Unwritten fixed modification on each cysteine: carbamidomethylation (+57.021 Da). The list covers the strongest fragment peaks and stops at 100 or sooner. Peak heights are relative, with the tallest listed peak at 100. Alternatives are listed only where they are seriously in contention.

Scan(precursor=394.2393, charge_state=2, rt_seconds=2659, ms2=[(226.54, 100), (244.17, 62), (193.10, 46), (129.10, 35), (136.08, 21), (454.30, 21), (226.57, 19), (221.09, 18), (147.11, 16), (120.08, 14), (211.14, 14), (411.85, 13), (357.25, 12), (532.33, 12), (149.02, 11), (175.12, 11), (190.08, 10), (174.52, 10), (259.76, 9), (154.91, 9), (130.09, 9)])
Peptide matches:
* GYIPLPK (0.98)
Chemical formula: C39H62N8O9; Matched intensity: 54%; Backbone bonds with an ion: 5 of 6
Annotated peaks: {"244.17": "y2", "193.10": "a2", "129.10": "y1-H2O", "136.08": "imm. Y", "454.30": "y4", "221.09": "b2", "147.11": "y1", "211.14": "internal IP", "357.25": "y3", "130.09": "y1-NH3"}

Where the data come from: The sample under study is from Fomitopsis pinicola. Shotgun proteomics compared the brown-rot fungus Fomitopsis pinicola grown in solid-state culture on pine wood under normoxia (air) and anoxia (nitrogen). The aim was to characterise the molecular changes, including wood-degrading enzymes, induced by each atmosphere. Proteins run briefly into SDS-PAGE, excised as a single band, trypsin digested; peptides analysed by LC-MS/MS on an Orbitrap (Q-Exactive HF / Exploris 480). Digestion: trypsin. Data acquired on Orbitrap Exploris 480.